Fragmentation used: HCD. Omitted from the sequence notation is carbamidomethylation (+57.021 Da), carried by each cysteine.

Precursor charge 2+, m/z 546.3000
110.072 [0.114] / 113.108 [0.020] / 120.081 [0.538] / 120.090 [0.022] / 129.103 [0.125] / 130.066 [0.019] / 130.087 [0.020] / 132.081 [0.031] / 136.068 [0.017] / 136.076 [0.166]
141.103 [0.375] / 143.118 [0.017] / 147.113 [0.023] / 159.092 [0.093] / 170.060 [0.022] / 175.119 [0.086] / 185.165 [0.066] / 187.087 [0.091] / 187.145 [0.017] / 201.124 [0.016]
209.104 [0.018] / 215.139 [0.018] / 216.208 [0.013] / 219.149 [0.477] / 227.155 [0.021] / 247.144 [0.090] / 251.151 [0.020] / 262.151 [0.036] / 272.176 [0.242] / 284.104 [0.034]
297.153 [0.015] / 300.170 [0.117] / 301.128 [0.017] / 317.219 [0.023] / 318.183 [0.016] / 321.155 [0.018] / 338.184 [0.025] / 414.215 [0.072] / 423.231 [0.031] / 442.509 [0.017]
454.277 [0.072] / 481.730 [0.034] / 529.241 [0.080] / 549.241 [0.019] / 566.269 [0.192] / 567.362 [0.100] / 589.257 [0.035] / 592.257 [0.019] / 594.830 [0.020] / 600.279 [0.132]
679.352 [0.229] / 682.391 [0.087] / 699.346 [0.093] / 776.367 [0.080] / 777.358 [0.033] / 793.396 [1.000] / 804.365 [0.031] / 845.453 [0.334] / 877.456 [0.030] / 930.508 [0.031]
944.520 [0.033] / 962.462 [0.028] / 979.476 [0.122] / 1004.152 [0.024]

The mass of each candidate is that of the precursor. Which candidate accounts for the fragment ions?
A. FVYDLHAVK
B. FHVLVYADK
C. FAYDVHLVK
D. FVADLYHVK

Option A.

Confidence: very strong, 99%
Peak annotations:
mz,ion
110.072,Imm-H
120.081,Imm-F
129.103,y1-H2O
130.087,y1-NH3
136.076,Imm-Y
147.113,y1
219.149,a2
247.144,b2
317.219,y3
423.231,y7++
454.277,y4
529.241,YDLH internal
567.362,y5
682.391,y6
845.453,y7
944.520,y8